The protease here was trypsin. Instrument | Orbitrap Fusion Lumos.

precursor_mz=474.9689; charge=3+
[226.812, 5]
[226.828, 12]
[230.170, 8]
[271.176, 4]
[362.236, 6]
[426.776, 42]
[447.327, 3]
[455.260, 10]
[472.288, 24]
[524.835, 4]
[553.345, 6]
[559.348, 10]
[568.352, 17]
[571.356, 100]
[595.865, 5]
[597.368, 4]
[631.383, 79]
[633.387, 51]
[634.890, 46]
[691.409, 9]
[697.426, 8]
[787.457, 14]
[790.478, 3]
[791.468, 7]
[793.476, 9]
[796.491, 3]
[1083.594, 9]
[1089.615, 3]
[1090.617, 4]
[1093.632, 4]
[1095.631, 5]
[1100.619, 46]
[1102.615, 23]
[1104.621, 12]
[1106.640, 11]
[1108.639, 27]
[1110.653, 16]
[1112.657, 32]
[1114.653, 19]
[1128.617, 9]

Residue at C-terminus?
Residue: arginine (R).

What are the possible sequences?
  [TMTpro]-K[TMTpro]DVPSLR (prob. 0.98)

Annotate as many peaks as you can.
- 271.176: y2-NH3
- 426.776: b2^2
- 455.260: y4-NH3
- 472.288: y4
- 524.835: b4^2
- 553.345: y5-H2O
- 559.348: b5-H2O^2
- 568.352: b5^2
- 571.356: y5

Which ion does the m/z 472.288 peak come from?
That peak, m/z 472.288, is y4: the last 4 residues (PSLR), charge 1+.

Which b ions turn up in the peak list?
b2, b4 and b5.

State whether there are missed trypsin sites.
n = 1; after K1.